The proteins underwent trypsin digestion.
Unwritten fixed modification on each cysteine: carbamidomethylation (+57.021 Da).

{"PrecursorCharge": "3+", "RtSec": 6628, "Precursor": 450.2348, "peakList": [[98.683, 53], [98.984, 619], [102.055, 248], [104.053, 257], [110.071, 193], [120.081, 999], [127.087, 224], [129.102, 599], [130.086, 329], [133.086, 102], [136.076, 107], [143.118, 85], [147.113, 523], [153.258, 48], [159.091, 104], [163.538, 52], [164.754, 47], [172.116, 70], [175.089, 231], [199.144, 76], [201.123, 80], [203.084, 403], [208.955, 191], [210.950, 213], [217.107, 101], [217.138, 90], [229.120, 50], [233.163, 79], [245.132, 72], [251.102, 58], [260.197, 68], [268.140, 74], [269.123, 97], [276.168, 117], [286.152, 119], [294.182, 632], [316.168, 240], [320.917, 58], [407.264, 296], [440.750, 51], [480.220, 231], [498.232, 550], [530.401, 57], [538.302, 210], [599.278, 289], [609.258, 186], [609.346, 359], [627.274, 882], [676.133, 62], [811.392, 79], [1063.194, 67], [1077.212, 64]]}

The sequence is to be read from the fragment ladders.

The precursor is at m/z 450.2348, its charge is 3+, and its neutral mass is 1347.683 Da.

With water plus a proton (19.018) as the starting point, the y ladder from the C-terminus reads:
y1 147.113: +128.095 = K
y2 294.182: +147.069 = F
y3 407.264: +113.082 = L/I
y4 538.302: +131.038 = M
y5 609.346: +71.044 = A
Final y -> MH+: 739.34 = unidentified residues

The b series goes from the N-terminus, and its starting value is a proton (1.007):
b2 286.152: +285.145 = maybe E + R, or V + W; order not shown
b4 498.232: +212.080 = maybe D + P; order not shown
b5 627.274: +129.042 = E
b7 811.392: +184.118 = maybe A + L/I; order not shown

From b 627.274, y 609.346 and the neutral mass: 113.08 = L/I

From these steps alone: (285.145 Da)(212.080 Da)ELAMLFK. Mass does not tell L from I, so L stands for either.

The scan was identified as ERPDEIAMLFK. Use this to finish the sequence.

Gap 285.145 -> ER (285.144)
Gap 212.080 -> PD (212.080)
The whole peptide comes to 1347.686 Da, against 1347.683 measured.

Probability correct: 99%
Peaks accounted for: imm F at 120.08 | b5 at 627.27 | y2 at 294.18 | y1-H2O at 129.10 | b4 at 498.23 | y1 at 147.11 | int AM at 203.08 | y5 at 609.35 | y1-NH3 at 130.09 | y3 at 407.26 | a5 at 599.28 | imm M at 104.05 | a1 at 102.06 | int IAM at 316.17 | int AM-CO at 175.09 | b4-H2O at 480.22 | y4 at 538.30 | b5-H2O at 609.26 | b2 at 286.15 | b2-NH3 at 269.12 | int ML-CO at 217.14 | b7 at 811.39 | b2-H2O at 268.14 | int ML at 245.13